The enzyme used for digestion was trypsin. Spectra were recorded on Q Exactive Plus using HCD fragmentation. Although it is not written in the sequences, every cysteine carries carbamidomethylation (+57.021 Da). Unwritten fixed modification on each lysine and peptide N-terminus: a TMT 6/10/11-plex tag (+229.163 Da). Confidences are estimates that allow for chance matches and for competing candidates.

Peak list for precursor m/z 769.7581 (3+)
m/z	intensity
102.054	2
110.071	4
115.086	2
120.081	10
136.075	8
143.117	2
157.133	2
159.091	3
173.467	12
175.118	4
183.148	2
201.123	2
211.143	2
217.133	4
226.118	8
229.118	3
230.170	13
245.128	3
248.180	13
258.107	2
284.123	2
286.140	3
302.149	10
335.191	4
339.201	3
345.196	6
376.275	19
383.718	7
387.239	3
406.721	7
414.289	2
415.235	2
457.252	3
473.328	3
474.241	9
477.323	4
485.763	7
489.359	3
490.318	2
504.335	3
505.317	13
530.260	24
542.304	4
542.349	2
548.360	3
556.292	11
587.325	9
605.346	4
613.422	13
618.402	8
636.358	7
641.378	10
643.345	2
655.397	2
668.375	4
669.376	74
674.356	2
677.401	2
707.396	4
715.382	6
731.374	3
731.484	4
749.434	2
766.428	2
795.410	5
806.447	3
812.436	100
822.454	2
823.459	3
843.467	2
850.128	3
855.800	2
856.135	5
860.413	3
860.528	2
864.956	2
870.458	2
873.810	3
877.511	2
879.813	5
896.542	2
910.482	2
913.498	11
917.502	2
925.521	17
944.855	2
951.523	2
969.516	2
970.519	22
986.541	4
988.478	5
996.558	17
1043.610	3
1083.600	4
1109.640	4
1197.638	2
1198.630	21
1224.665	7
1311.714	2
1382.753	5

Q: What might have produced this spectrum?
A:
  DPNLPFGIDLALPQIGGNAR	confident, 99%

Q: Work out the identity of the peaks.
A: y1 (175.118); y5 (474.241); y6 (587.325); y7 (715.382); y8 (812.436); y8(2+) (406.721); y9 (925.521); y10 (996.558); y11 (1109.640); y12 (1224.665); b1 (345.196); b3 (556.292); b4 (669.376); b5 (766.428); b6 (913.498); b7 (970.519); b8 (1083.600); b9 (1198.630); b10 (1311.714); b11 (1382.753); y8-17 (795.410); a4 (641.378); internal LP-28 (183.148); internal ID-28 (201.123); internal LP (211.143); internal PF-28 (217.133); internal PQ (226.118); internal ID (229.118); internal PF (245.128); internal GID (286.140); internal PFG (302.149); internal LPQ (339.201); internal LPFG (415.235); internal PFGID (530.260); internal PFGIDL (643.345); immonium F (120.081); tag ion (230.170)

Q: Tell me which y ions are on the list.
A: y1, y5, y6, y7, y8, y9, y10, y11 and y12.